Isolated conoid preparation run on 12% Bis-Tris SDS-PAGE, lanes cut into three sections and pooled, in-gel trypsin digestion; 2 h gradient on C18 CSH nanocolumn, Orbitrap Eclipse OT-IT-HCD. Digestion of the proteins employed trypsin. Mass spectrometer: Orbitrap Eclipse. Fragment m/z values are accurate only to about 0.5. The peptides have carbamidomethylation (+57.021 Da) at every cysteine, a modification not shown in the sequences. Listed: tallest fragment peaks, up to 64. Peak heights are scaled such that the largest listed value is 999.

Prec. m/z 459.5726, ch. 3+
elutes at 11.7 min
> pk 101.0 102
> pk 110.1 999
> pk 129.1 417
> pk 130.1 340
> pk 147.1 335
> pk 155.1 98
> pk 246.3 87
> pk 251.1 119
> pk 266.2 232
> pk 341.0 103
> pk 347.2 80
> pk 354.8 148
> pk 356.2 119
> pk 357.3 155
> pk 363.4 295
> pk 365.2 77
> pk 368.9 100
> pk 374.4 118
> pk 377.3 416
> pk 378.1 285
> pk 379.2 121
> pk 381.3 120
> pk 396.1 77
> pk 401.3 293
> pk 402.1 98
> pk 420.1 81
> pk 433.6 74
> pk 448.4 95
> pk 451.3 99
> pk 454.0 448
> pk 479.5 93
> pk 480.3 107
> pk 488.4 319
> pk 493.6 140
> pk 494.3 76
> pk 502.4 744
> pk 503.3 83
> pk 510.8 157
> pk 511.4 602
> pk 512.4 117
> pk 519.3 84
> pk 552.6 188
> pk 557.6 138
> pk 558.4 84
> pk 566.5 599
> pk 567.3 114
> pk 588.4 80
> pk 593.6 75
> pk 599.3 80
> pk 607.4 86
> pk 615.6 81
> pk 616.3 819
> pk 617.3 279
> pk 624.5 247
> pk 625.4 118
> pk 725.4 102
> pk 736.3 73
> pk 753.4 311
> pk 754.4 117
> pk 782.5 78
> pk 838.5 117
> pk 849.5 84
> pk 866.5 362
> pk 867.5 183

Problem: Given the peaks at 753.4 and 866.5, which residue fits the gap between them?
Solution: The gap comes to 113.1. The residue that fits is leucine or isoleucine (L/I), residue mass 113.1.

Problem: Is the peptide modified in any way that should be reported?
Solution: None.

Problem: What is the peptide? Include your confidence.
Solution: REDTNHLHQVK
ID confidence: 0.99

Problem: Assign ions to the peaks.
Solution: 110.1 = H immonium, 129.1 = a1 or y1-H2O, 147.1 = y1, 246.3 = y2, 357.3 = y3-NH3, 374.4 = y3, 377.3 = b6^2, 381.3 = y6^2, 401.3 = b3, 402.1 = b3+i, 433.6 = b7^2, 454.0 = precursor-H2O^3, 502.4 = b8^2, 511.4 = y4, 512.4 = y4+i, 566.5 = b9^2, 588.4 = a5, 616.3 = b5, 617.3 = b5+i, 624.5 = y5, 625.4 = y5+i, 736.3 = b6-NH3, 753.4 = b6, 754.4 = b6+i, 866.5 = b7, 867.5 = b7+i

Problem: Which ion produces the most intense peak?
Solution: What appears at m/z 110.1 is H immonium, namely the immonium ion of histidine.

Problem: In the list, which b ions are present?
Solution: b3, b5, b6, b7, b8 and b9.

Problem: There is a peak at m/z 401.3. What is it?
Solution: m/z 401.3 is b3: the first 3 residues (RED), charge 1+.

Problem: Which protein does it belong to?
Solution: Uncharacterized protein (TGME49_263200, S8GMF3), residues 95 to 105.